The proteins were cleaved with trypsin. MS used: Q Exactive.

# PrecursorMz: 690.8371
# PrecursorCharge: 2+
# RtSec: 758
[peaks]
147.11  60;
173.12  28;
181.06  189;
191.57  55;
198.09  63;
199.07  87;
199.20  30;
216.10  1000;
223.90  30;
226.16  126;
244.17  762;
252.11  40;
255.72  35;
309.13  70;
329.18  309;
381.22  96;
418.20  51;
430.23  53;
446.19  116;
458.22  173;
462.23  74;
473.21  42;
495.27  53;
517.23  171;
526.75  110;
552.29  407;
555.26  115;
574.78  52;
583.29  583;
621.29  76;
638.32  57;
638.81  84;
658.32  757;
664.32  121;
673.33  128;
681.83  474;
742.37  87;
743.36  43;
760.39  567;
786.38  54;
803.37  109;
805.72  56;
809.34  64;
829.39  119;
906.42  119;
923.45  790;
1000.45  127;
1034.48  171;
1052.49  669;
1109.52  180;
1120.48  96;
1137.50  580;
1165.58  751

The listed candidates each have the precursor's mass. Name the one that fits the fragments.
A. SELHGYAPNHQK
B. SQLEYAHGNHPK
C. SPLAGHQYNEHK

(B)
Matches (b and y ions) = 1 for A, 19 for B and 1 for C.

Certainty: high, 99%
Assigned peaks: y1 at 147.11; b2-H2O at 198.09; b2-NH3 at 199.07; b2 at 216.10; y2-H2O at 226.16; y2 at 244.17; internal NH at 252.11; internal HGN at 309.13; b3 at 329.18; y3 at 381.22; a4 at 430.23; internal HGNH at 446.19; b4 at 458.22; y8 2+ at 462.23; y4 at 495.27; y9 2+ at 526.75; y5 at 552.29; y10-NH3 2+ at 574.78; y10 2+ at 583.29; b5 at 621.29; y11-H2O 2+ at 638.32; y11-NH3 2+ at 638.81; precursor-H2O 2+ at 681.83; y7-NH3 at 743.36; y7 at 760.39; b7 at 829.39; y8-NH3 at 906.42; y8 at 923.45; b9 at 1000.45; y9-H2O at 1034.48; y9 at 1052.49; a10 at 1109.52; b10-NH3 at 1120.48; b10 at 1137.50; y10 at 1165.58